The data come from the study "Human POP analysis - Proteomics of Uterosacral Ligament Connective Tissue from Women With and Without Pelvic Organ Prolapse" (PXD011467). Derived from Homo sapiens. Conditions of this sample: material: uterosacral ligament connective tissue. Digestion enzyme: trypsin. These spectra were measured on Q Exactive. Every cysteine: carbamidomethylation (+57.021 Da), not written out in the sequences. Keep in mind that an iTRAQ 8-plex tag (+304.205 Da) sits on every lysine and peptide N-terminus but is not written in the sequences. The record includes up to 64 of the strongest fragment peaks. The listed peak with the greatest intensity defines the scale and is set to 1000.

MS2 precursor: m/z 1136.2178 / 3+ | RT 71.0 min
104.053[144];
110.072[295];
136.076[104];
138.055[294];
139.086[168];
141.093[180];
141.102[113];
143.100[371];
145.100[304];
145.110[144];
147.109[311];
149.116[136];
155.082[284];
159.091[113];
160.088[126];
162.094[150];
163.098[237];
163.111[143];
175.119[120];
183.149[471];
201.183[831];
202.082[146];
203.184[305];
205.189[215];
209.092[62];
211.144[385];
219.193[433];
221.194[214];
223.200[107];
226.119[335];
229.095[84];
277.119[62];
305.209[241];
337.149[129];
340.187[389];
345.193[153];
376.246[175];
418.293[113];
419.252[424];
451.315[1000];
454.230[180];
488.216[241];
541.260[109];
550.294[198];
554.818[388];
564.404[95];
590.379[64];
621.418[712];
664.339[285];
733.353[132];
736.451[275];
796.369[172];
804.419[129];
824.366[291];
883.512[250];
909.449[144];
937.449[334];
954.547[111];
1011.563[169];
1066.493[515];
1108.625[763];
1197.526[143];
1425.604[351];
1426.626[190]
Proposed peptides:
1. NMNCIEMGGNPLENSGFEPGAFDGLK, near certain
Mods: only the fixed ones
Error: +1.8 ppm
Share of listed intensity explained: 49%
Bonds covered: 16 of 25
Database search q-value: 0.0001
Protein's organism: Homo sapiens
Neutral mass: 3405.632 Da
Peak labels: imm(M) 104.05, int. PGA 226.12, cleaved tag 305.21, int. PLE 340.19, b1 419.25, y1 451.32, int. NPLE 454.23, int. PLENS 541.26, b2 550.29, y8++ 554.82, y2 564.40, y3 621.42, b3 664.34, y4 736.45, a4 796.37, b4 824.37, y5 883.51, a5 909.45, b5 937.45, y6 954.55, y7 1011.56, b6 1066.49, y8 1108.63, b7 1197.53, b10 1425.60